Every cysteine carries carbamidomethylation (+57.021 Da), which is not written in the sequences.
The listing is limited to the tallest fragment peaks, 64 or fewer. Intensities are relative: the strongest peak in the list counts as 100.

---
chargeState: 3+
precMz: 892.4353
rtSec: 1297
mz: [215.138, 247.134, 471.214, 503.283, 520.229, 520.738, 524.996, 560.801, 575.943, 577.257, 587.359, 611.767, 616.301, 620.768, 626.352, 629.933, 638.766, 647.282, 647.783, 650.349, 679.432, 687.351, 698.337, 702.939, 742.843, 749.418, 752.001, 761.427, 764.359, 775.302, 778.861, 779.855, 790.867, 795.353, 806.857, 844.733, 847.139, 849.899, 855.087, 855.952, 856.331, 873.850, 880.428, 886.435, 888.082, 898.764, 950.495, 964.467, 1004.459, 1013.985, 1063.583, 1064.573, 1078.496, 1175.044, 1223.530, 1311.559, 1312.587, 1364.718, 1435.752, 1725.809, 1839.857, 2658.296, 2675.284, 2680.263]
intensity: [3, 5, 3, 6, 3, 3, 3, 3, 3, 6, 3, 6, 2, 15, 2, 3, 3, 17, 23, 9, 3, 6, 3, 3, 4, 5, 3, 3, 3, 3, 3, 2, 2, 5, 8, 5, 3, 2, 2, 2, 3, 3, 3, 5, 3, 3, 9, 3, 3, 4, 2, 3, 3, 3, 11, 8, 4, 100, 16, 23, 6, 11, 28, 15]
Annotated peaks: {"503.28": "y5", "650.35": "y6", "749.42": "y7", "950.50": "y10", "1063.58": "y11", "560.80": "y12++", "1364.72": "y14", "1435.75": "y15", "520.23": "b9++", "577.26": "b10++", "620.77": "b11++", "1311.56": "b12", "806.86": "b15++", "1725.81": "b16", "1839.86": "b18", "1223.53": "b11-NH3", "611.77": "b11-H2O++", "647.28": "b12-H2O++", "647.78": "b12-NH3++", "1004.46": "b20-H2O++", "1078.50": "b21-NH3++", "886.44": "parent-H2O+++", "2675.28": "parent"}
Sequence: NTDHCVQLANSAPFGLGGSVFGADIK (0.90)
Mods: only the fixed ones | Formula: C116H179N33O38S | Theoretical neutral mass: 2674.2809 Da | Error: +1.2 ppm | Intensity explained: 68% | Protein: Putative aldehyde dehydrogenase-like protein YHR039C (MSC7, P38694) | Species: Saccharomyces cerevisiae | Residues the ladder does not order: N1-A9, P13-F14, G22-K26

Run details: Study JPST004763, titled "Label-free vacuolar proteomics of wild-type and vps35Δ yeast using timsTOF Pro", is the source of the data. The sample was prepared from Saccharomyces cerevisiae. Sample conditions: strain: BY4741; material: isolated vacuoles; genotype: vps35 deletion; time: stationary phase. The digesting enzyme was trypsin. Note that the instrument was timsTOF Pro.